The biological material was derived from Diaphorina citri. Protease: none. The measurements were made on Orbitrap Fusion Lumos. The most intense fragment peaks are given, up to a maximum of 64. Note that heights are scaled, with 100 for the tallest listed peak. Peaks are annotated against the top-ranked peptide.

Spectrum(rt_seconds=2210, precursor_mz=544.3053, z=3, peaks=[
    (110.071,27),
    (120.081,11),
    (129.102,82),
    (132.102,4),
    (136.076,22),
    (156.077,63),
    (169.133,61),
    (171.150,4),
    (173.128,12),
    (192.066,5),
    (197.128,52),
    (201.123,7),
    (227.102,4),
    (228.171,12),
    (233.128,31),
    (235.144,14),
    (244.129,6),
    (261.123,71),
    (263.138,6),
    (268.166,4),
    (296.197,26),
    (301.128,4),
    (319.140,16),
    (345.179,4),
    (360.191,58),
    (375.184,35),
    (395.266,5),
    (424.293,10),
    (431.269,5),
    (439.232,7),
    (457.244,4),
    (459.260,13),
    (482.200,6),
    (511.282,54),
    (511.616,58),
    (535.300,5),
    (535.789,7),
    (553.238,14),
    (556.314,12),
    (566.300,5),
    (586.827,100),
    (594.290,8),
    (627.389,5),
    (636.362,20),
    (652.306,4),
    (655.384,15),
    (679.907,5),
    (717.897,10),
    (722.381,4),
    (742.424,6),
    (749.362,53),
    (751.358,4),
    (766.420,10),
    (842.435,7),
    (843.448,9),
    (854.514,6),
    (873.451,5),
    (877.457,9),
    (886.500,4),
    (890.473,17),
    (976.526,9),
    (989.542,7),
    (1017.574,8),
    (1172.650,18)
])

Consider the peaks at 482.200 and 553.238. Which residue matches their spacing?
With a residue mass of 71.037, alanine (A) matches the gap of 71.038.

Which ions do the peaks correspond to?
ion	m/z
y1	156.077
y2	319.140
y3	482.200
y4	553.238
y5	652.306
y6	749.362
y6^2	375.184
y7	877.457
y7^2	439.232
y8	976.526
y10	1172.650
y10^2	586.827
y11^2	636.362
y12^2	717.897
y13^2	766.420
y13^3	511.282
b2	197.128
b3	360.191
b4	459.260
b5	556.314
b6	655.384
y2-18	301.128
a2	169.133
a4	431.269
a6	627.389
int. VK	228.171
int. PY-28	233.128
int. YV-28	235.144
int. PY	261.123
int. YV	263.138
int. PVA	268.166
int. VPV	296.197
int. VPVV	395.266
int. PVVK	424.293
int. PYVP	457.244
int. PVAYY	594.290
H immonium	110.071
Y immonium	136.076
y13^3 M+1	511.616

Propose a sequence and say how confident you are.
VPYVPVVKPVAYYH
ID confidence: almost certain, 99%